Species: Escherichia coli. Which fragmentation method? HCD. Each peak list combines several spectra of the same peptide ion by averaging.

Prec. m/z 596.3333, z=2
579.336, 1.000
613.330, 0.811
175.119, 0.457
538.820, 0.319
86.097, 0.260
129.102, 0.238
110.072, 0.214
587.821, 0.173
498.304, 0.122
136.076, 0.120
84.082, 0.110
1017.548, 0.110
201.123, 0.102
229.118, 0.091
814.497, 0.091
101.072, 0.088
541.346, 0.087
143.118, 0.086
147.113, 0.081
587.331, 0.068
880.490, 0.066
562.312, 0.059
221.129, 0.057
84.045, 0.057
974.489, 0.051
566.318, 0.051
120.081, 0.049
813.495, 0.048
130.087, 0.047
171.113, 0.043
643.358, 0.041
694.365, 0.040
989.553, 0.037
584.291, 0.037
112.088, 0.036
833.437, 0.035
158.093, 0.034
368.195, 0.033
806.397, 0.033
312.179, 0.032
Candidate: DLLRDPGLHR (very strong, 99%)
PTMs: none
Monoisotopic mass: 1190.6520 Da
Explained intensity: 76%
Cleavages seen: 6 of 9
Species: Escherichia coli
Residues the ladder does not order: L3-R4, P6-L8
Ions assigned:
579.336, 1.000 "y5"
613.330, 0.811 "b5"
175.119, 0.457 "y1"
538.820, 0.319 "y9++"
86.097, 0.260 "imm(L/I)"
129.102, 0.238 "unknown"
110.072, 0.214 "imm(H)"
587.821, 0.173 "parent-NH3++"
498.304, 0.122 "b4"
136.076, 0.120 "unknown"
84.082, 0.110 "unknown"
1017.548, 0.110 "b9"
201.123, 0.102 "a2"
229.118, 0.091 "b2"
814.497, 0.091 "unknown"
101.072, 0.088 "unknown"
541.346, 0.087 "unknown"
143.118, 0.086 "int GL-CO"
147.113, 0.081 "unknown"
587.331, 0.068 "parent-H2O++"
880.490, 0.066 "b8"
562.312, 0.059 "y5-NH3"
221.129, 0.057 "unknown"
84.045, 0.057 "unknown"
974.489, 0.051 "unknown"
566.318, 0.051 "unknown"
120.081, 0.049 "unknown"
813.495, 0.048 "unknown"
130.087, 0.047 "unknown"
171.113, 0.043 "int GL"
643.358, 0.041 "unknown"
694.365, 0.040 "y6"
989.553, 0.037 "a9"
584.291, 0.037 "unknown"
112.088, 0.036 "imm(R-NH3)"
833.437, 0.035 "y7-NH3"
158.093, 0.034 "y1-NH3"
368.195, 0.033 "unknown"
806.397, 0.033 "unknown"
312.179, 0.032 "y2"